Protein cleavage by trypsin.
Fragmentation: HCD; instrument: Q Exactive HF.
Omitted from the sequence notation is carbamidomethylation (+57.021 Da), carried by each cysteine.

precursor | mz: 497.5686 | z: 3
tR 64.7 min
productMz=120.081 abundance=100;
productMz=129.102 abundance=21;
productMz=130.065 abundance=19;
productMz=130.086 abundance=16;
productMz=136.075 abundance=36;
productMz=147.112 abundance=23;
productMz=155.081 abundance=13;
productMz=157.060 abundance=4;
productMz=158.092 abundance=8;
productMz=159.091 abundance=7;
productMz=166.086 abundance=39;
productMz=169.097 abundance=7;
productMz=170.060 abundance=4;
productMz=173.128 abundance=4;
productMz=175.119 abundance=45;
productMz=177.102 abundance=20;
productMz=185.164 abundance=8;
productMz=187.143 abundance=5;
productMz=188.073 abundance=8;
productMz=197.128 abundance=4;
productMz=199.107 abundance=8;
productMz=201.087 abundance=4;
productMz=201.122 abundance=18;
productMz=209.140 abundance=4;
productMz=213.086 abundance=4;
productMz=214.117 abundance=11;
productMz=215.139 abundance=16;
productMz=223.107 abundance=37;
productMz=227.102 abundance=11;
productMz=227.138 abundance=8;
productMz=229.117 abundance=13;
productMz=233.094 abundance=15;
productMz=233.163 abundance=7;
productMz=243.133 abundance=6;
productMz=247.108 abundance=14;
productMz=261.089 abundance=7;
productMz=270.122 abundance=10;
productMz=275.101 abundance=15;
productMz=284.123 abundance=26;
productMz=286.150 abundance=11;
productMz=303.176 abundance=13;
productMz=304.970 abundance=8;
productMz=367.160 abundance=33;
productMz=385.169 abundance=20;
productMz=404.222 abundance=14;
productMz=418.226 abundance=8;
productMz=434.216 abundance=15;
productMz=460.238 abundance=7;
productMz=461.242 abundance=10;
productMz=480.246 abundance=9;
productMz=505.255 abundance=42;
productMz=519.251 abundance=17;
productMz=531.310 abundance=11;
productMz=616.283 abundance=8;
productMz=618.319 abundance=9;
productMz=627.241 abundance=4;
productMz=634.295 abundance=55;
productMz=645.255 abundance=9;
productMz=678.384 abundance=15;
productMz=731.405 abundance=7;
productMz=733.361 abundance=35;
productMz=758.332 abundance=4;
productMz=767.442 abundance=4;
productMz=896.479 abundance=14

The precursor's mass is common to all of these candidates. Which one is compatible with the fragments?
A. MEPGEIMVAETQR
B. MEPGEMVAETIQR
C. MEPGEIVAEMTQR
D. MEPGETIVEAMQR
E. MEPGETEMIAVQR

D, sequence MEPGETIVEAMQR. Number of matched b and y ions: 4 for A, 3 for B, 4 for C, 9 for D and 4 for E.

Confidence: 99%
Fragment ions: 175.119 = y1; 303.176 = y2; 434.216 = y3; 505.255 = y4; 634.295 = y5; 733.361 = y6; 261.089 = b2; 645.255 = b6; 758.332 = b7; 158.092 = y1-NH3; 286.150 = y2-NH3; 616.283 = y5-H2O; 627.241 = b6-H2O; 233.094 = a2; 284.123 = internal-EPG; 385.169 = internal-PGET